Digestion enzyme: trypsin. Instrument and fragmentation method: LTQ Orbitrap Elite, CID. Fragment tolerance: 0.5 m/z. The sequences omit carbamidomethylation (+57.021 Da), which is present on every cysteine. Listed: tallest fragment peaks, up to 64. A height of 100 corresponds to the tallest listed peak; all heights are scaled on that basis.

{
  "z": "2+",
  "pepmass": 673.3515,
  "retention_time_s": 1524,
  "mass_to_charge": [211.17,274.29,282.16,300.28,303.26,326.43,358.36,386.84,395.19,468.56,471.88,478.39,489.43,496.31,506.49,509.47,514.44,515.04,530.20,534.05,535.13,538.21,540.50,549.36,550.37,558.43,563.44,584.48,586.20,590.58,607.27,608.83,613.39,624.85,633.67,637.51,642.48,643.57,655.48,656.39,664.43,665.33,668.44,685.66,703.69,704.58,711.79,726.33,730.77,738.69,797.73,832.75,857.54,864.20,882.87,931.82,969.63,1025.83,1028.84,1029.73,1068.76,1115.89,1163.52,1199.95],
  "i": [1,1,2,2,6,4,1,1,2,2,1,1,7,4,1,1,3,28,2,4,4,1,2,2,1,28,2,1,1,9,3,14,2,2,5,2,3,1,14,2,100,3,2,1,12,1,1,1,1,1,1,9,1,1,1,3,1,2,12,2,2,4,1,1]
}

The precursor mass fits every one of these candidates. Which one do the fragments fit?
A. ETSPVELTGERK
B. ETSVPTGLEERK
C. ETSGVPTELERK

A fits best.

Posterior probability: 0.99
Annotation:
mz,ion
300.28,b3-H2O
303.26,y2
489.43,y4
496.31,b5-H2O
514.44,b5
515.04,y9²⁺
558.43,y10²⁺
590.58,y5
608.83,y11²⁺
664.43,parent-H2O²⁺
703.69,y6
704.58,y6+i
832.75,y7
931.82,y8
1028.84,y9
1029.73,y9+i
1115.89,y10